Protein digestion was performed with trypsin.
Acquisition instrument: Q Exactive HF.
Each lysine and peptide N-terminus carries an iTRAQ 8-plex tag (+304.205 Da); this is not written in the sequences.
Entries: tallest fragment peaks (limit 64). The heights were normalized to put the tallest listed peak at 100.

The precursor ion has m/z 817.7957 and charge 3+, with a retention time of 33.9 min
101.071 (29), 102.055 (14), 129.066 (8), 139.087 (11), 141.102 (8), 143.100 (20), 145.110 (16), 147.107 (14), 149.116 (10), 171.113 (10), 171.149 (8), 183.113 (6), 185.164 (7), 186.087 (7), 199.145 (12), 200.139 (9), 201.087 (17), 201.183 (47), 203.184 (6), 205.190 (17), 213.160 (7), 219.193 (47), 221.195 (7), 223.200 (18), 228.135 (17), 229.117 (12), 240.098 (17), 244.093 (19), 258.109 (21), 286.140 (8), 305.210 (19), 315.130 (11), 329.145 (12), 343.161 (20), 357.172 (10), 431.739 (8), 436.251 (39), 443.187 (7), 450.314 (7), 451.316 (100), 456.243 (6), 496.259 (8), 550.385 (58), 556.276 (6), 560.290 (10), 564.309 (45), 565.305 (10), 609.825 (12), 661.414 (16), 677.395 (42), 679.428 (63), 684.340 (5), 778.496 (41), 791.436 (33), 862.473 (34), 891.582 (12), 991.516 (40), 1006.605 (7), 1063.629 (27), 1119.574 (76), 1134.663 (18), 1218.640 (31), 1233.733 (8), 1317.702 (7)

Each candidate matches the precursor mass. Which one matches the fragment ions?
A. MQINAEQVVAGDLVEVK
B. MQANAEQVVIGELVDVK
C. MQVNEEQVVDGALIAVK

Choice A, MQINAEQVVAGDLVEVK. Looking at matched b and y ions, we get 18 for A, 6 for B and 4 for C.

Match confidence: 99%
Explained peaks: 451.316 is y1, 550.385 is y2, 679.428 is y3, 778.496 is y4, 891.582 is y5, 1006.605 is y6, 1063.629 is y7, 1134.663 is y8, 1233.733 is y9, 436.251 is b1, 564.309 is b2, 677.395 is b3, 791.436 is b4, 862.473 is b5, 991.516 is b6, 1119.574 is b7, 1218.640 is b8, 1317.702 is b9, 661.414 is y3-H2O, 129.066 is int AG, 171.113 is int VA, 171.149 is int VV-CO, 185.164 is int LV-CO, 186.087 is int NA, 199.145 is int VV, 200.139 is int IN-CO, 201.087 is int AE, 213.160 is int LV, 228.135 is int IN, 229.117 is int DL, 240.098 is int EQ-H2O, 244.093 is int AGD, 258.109 is int EQ, 286.140 is int GDL, 315.130 is int NAE, 329.145 is int AEQ, 343.161 is int VAGD, 443.187 is int NAEQ, 456.243 is int EQVV, 101.071 is immonium Q, 102.055 is immonium E, 305.210 is cleaved tag